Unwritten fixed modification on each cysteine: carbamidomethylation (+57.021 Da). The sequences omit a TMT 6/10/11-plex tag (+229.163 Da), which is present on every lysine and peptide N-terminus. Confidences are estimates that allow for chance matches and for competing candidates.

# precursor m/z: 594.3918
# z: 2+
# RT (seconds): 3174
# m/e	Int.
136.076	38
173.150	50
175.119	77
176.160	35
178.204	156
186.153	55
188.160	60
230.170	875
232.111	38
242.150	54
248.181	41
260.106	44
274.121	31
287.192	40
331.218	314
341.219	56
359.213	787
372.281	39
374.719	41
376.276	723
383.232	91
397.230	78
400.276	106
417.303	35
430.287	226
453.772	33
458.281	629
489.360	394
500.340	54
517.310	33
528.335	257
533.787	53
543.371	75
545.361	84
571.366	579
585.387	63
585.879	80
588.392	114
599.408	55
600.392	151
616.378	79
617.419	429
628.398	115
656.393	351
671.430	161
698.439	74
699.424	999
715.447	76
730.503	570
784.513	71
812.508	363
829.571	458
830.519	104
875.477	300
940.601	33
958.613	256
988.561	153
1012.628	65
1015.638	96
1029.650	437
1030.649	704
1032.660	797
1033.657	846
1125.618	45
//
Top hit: EVIGALK
Confidence: toss-up
Also possible: EVLGALK - toss-up
Precursor neutral mass: 1186.769 Da
Annotation for the first candidate: 230.17: cleaved tag, 242.15: IGA internal, 331.22: a1, 341.22: VIGA internal, 359.21: b1, 376.28: y1, 430.29: a2, 458.28: b2, 489.36: y2, 543.37: a3, 571.37: b3, 585.39: prec-H2O²⁺, 585.88: prec-NH3²⁺, 599.41: y4-H2O, 600.39: y4-NH3, 617.42: y4, 671.43: a5, 699.42: b5, 730.50: y5, 784.51: a6, 812.51: b6, 829.57: y6

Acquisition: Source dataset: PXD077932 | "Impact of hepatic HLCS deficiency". Species sampled: Mus musculus. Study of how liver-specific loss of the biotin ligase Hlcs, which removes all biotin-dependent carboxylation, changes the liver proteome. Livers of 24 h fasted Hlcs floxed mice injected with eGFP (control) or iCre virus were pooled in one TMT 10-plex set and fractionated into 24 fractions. Sample conditions: run type: fraction series; material: liver; genotype: Hlcs floxed; time: 24 h fasted; tmt mix: eGFP-injected control and iCre-injected Hlcs liver knockout; fraction: 8. The peptides result from digestion with trypsin. Precursors were fragmented using HCD; instrument: Orbitrap Fusion Lumos.